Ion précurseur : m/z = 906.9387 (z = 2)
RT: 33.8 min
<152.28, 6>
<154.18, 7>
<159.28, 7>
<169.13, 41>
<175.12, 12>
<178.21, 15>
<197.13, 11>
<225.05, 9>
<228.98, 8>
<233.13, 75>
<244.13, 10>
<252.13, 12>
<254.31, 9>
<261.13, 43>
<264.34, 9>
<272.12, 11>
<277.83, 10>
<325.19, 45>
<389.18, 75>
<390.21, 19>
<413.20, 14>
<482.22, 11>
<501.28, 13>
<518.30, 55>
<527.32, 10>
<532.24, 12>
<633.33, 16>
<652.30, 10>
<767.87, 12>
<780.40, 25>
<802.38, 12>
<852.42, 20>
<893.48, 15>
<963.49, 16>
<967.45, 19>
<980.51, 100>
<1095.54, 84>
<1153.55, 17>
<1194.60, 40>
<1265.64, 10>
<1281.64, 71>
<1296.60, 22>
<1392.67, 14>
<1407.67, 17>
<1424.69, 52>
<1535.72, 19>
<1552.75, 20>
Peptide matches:
1) M(ox)LQE(me)SVDSLFDNTRK, 90%
Mods: oxidation on M1 and methylation on E4
Formula: C76H125N21O28S
Calculated monoisotopic mass: 1811.8724 Da
Precursor error: -5.2 ppm
Intensity explained: 72%
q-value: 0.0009
Neutral mass: 1811.863 Da
Marked peaks:
197.13 → b2-CH4SO
233.13 → a2
244.13 → internal-QE(me)-CO
261.13 → b2
272.12 → internal-QE(me)
325.19 → b3-CH4SO
389.18 → b3
501.28 → y4-NH3
518.30 → y4
532.24 → b4
633.33 → y5
767.87 → y13-H2O²⁺
780.40 → y6
893.48 → y7
963.49 → y8-NH3
980.51 → y8
1095.54 → y9
1194.60 → y10
1281.64 → y11
1407.67 → y12-NH3
1424.69 → y12
1535.72 → y13-NH3
1552.75 → y13

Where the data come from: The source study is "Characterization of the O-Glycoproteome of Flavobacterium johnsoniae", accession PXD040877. The sample under study is from Flavobacterium johnsoniae UW101. Recorded for this sample: strain: UW101; material: soluble fraction; extract: SDS-PAGE gel bands, trypsin digest. Peptides were produced with trypsin as the protease. Spectra from Orbitrap Fusion Lumos.